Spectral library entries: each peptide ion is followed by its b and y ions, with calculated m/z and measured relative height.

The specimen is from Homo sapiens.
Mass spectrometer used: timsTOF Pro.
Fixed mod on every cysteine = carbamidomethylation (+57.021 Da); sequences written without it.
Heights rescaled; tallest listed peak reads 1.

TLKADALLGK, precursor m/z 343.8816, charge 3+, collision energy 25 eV
317.218:0.73 (y3);343.234:0.67 (b3);408.253:0.74 (y8^2);414.271:0.40 (b4);529.298:1.00 (b5);600.335:0.86 (b6);687.404:0.61 (y7)

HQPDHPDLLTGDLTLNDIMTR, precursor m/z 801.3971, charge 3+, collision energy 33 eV
414.175:0.73 (b7^2);470.717:0.81 (b8^2);482.250:0.63 (y8^2);520.291:0.56 (y4);527.259:0.80 (b9^2);606.294:1.00 (b11^2);615.263:0.64 (b5);635.318:0.50 (y5);
663.807:0.56 (b12^2);712.316:0.89 (b6);720.349:0.76 (b13^2);749.361:0.37 (y6);770.873:0.94 (b14^2);862.445:0.48 (y7);894.464:0.19 (y16^2);963.493:0.41 (y8);
998.492:0.59 (b18^2);1064.012:0.98 (b19^2);1076.577:0.50 (y9);1349.673:0.42 (y12)

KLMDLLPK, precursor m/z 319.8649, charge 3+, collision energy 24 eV
244.166:1.00 (y2);357.250:0.28 (y3);373.227:0.79 (b3);488.254:0.75 (b4);601.338:0.46 (b5)

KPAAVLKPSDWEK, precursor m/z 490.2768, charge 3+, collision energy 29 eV
276.155:0.33 (y2);381.177:0.76 (y6^2);445.224:0.58 (y7^2);462.235:0.57 (y3);467.298:0.84 (b5);577.262:0.92 (y4);580.382:0.49 (b6);586.819:0.53 (y10^2);
622.338:0.46 (y11^2);664.294:0.61 (y5);670.864:0.78 (y12^2);761.346:1.00 (y6);889.441:0.52 (y7);1002.525:0.81 (y8);1101.594:0.31 (y9)

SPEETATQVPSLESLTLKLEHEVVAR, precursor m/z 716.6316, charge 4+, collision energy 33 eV
443.177:0.66 (b4);476.764:0.61 (y8^2);540.812:0.47 (y9^2);544.225:0.43 (b5);573.336:0.78 (y5);615.262:0.51 (b6);647.878:0.46 (y11^2);704.420:0.57 (y12^2);
710.394:0.54 (y6);716.310:0.59 (b7);747.936:0.94 (y13^2);812.457:0.50 (y14^2);839.437:0.70 (y7);844.368:0.39 (b8);868.999:0.71 (y15^2);912.515:0.25 (y16^2);
943.437:0.45 (b9);961.041:0.44 (y17^2);1010.576:1.00 (y18^2);1080.616:0.35 (y9);1623.906:0.08 (y14)

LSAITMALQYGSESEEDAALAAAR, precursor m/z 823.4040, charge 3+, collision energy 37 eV
246.156:0.67 (y2);317.193:0.55 (y3);385.245:0.49 (b4);388.230:1.00 (y4);444.233:0.52 (y9^2);486.292:0.33 (b5);501.314:0.96 (y5);572.352:0.56 (y6);
617.333:0.35 (b6);643.389:0.42 (y7);688.370:0.07 (b7);758.416:0.55 (y8);770.350:0.55 (y15^2);801.454:0.13 (b8);834.379:0.41 (y16^2);887.458:0.95 (y9);
926.440:0.63 (y18^2);929.512:0.27 (b9);1016.501:0.26 (y10);1092.576:0.57 (b10);1103.533:0.14 (y11);1232.575:0.29 (y12);1319.607:0.06 (y13);1452.704:0.32 (b14)

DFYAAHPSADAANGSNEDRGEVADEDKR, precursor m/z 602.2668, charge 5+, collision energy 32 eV
263.103:0.24 (b2);303.214:0.71 (y2);416.712:0.25 (y7^2);418.241:0.39 (y3);426.166:0.22 (b3);509.744:0.37 (y9^2);538.228:0.22 (b10^2);547.283:0.30 (y4);
587.794:0.55 (y10^2);645.308:0.27 (y11^2);662.310:0.98 (y5);709.829:0.08 (y12^2);733.348:0.32 (y6);766.850:0.64 (y13^2);810.366:0.59 (y14^2);832.416:0.25 (y7);
838.877:1.00 (y15^2);889.384:0.19 (b8);895.899:0.47 (y16^2);966.936:0.28 (y18^2);1018.480:0.17 (y9)

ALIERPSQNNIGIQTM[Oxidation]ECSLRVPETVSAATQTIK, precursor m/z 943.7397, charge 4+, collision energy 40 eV
361.245:0.40 (y3);427.255:0.44 (b4);505.275:0.41 (b9^2);562.296:0.93 (b10^2);583.356:0.66 (b5);590.351:0.27 (y5);618.838:1.00 (b11^2);623.338:0.73 (y12^2);
647.349:0.51 (b12^2);661.388:0.32 (y6);680.409:0.36 (b6);703.891:0.73 (b13^2);732.425:0.13 (y7);767.920:0.54 (b14^2);818.444:0.52 (b15^2);819.457:0.26 (y8);
891.962:0.35 (b16^2);930.996:0.15 (y17^2);995.517:0.05 (y18^2);1009.543:0.18 (b9);1019.573:0.32 (y10);1069.035:0.63 (y19^2);1119.559:0.39 (y20^2);1123.585:0.13 (b10);
1183.588:0.22 (y21^2);1236.670:0.05 (b11);1268.641:0.29 (y23^2);1293.691:0.34 (b12);1325.183:0.50 (y24^2);1344.737:0.17 (y13);1534.834:0.40 (b14)

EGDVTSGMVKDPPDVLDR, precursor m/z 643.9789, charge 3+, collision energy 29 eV
290.146:0.62 (y2);302.098:0.36 (b3);357.693:0.52 (y6^2);401.167:0.33 (b4);403.230:0.34 (y3);406.219:0.72 (y7^2);463.733:0.36 (y8^2);502.214:0.34 (b5);
502.298:0.22 (y4);527.780:0.37 (y9^2);577.314:0.55 (y10^2);617.325:0.35 (y5);642.834:0.46 (y11^2);671.345:0.58 (y12^2);714.378:0.66 (y6);714.819:0.04 (b14^2);
714.861:0.46 (y13^2);765.385:1.00 (y14^2);777.308:0.16 (b8);811.431:0.42 (y7);814.919:0.42 (y15^2);872.433:0.58 (y16^2);878.409:0.37 (b17^2);900.943:0.55 (y17^2);
926.458:0.37 (y8)

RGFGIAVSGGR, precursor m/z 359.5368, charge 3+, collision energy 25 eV
289.162:0.43 (y3);361.198:0.51 (b3);376.194:1.00 (y4);418.220:0.40 (b4);475.262:0.45 (y5);531.304:0.55 (b5);546.299:0.65 (y6);602.341:0.30 (b6);
701.409:0.33 (b7)

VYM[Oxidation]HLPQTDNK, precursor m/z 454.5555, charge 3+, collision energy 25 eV
239.119:0.30 (y4^2);261.156:0.38 (y2);351.674:1.00 (y6^2);376.183:0.25 (y3);379.189:0.68 (b6^2);410.174:0.47 (b3);476.746:0.26 (y8^2);477.230:0.66 (y4);
547.233:0.31 (b4);550.264:0.70 (y9^2);551.255:0.99 (b9^2);605.289:0.53 (y5);631.795:0.42 (y10^2);660.317:0.28 (b5);702.342:0.84 (y6);815.426:0.34 (y7);
952.485:0.13 (y8)

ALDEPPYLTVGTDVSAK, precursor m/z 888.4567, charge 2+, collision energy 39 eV
300.155:0.43 (b3);305.182:0.60 (y3);404.250:0.35 (y4);429.198:0.39 (b4);519.277:0.65 (y5);526.251:1.00 (b5);620.325:0.22 (y6);623.304:0.20 (b6);
677.346:0.59 (y7);776.415:0.35 (y8);786.367:0.10 (b7);877.463:0.34 (y9);899.451:0.35 (b8);990.547:0.33 (y10);1000.499:0.32 (b9);1153.610:0.25 (y11);
1250.663:0.70 (y12);1347.715:0.31 (y13);1471.731:0.14 (b14)